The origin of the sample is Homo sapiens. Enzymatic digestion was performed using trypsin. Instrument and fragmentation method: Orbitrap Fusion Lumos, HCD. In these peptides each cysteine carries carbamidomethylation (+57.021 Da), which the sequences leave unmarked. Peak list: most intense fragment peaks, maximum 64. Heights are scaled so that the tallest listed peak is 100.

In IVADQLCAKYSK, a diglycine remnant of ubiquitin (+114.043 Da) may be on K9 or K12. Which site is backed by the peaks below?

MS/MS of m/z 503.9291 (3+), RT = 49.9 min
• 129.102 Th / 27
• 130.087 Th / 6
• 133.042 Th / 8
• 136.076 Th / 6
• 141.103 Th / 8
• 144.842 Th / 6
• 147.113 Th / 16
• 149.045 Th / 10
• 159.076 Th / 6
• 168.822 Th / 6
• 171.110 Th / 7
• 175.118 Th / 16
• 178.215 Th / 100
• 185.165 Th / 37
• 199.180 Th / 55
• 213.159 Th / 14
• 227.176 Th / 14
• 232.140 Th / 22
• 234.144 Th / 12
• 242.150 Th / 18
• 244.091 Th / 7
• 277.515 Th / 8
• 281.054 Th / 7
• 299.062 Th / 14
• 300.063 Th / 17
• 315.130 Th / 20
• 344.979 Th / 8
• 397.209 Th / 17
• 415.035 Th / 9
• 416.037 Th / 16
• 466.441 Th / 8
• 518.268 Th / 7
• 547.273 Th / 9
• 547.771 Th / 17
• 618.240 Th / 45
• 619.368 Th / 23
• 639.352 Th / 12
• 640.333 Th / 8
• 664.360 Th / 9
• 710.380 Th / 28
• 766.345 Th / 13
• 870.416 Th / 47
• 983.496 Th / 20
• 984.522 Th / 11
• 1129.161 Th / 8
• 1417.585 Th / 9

The signal assigned to y1 at 147.113, y2 at 234.144 and y3 at 397.209 is compatible with K9 and not with K12. With the modification at K9, the peptide reads IVADQLCAK[GG]YSK.

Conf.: 0.99
Peak assignments:
y1-18: 129.102
y1-17: 130.087
imm. C(cam): 133.042
imm. Y: 136.076
y1: 147.113
a2: 185.165
b2: 213.159
y2: 234.144
ADQ internal: 315.130
y3: 397.209
y8-18^2+: 547.273
y8-17^2+: 547.771
y4: 639.352
y5: 710.380
y6: 870.416
y7: 983.496